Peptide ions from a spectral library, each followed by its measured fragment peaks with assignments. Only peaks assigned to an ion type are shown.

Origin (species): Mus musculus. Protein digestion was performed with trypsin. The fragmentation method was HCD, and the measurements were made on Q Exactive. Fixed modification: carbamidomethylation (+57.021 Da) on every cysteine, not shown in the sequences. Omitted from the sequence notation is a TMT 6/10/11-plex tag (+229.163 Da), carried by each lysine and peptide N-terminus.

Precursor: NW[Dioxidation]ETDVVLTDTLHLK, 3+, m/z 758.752
<peaks>
	110.072 (62) [imm. H]
	187.145 (4) [internal LT-CO]
	197.129 (4) [internal LT-H2O]
	199.072 (4) [internal TD-H2O]
	215.139 (6) [internal LT]
	217.082 (15) [internal TD]
	223.156 (14) [internal LH-CO]
	230.171 (44) [whole tag]
	251.151 (19) [internal LH]
	313.713 (33) [y3++]
	344.214 (6) [b1]
	352.198 (4) [internal TLH]
	370.255 (4) [y4++]
	376.276 (99) [y1]
	489.361 (99) [y2]
	562.284 (9) [b2]
	626.420 (52) [y3]
	663.329 (5) [a3]
	691.326 (14) [b3]
	739.502 (10) [y4]
	792.375 (5) [b4]
	840.550 (9) [y5]
	907.401 (100) [b5]
	955.581 (5) [y6]
	1006.469 (58) [b6]
	1056.630 (8) [y7]
	1105.538 (29) [b7]
	1218.625 (6) [b8]
</peaks>
ID confidence: 90%

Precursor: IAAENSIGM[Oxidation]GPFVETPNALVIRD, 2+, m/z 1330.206
<peaks>
	120.081 (3) [imm. F]
	212.103 (9) [internal PN]
	230.170 (100) [whole tag]
	283.140 (10) [internal PNA]
	315.260 (34) [a1]
	343.254 (51) [b1]
	386.297 (3) [a2]
	403.232 (6) [y3]
	414.292 (47) [b2]
	457.335 (9) [a3]
	485.329 (25) [b3]
	502.298 (2) [y4]
	586.378 (8) [a4]
	614.372 (22) [b4]
	686.417 (3) [y6]
	700.422 (5) [a5]
	728.414 (28) [b5]
	787.450 (8) [a6]
	797.436 (9) [b6-H2O]
	815.445 (25) [b6]
	897.514 (18) [y8]
	900.530 (8) [a7]
	910.519 (2) [b7-H2O]
	928.532 (6) [b7]
	985.550 (10) [b8]
	998.565 (13) [y9]
	1068.586 (3) [b9-CH4SO]
	1127.608 (3) [y10]
	1527.806 (5) [y14]
</peaks>
ID confidence: 98%

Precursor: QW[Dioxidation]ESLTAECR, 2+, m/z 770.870
<peaks>
	112.087 (6) [imm. R-NH3]
	133.043 (7) [imm. C(cam)]
	158.093 (21) [y1-NH3]
	173.092 (6) [internal TA]
	175.119 (42) [y1]
	230.170 (100) [whole tag]
	318.123 (13) [y2-NH3]
	330.234 (20) [a1]
	335.150 (84) [y2]
	358.229 (18) [b1]
	576.298 (13) [b2]
	677.347 (6) [a3]
	705.343 (23) [b3]
	774.359 (5) [b4-H2O]
	792.371 (19) [b4]
	836.390 (11) [y7]
	877.461 (6) [a5]
	905.458 (11) [b5]
	988.493 (16) [b6-H2O]
	1006.501 (15) [b6]
	1166.478 (15) [y9-NH3]
	1167.478 (17) [y9-NH3 13C]
</peaks>
ID confidence: 90%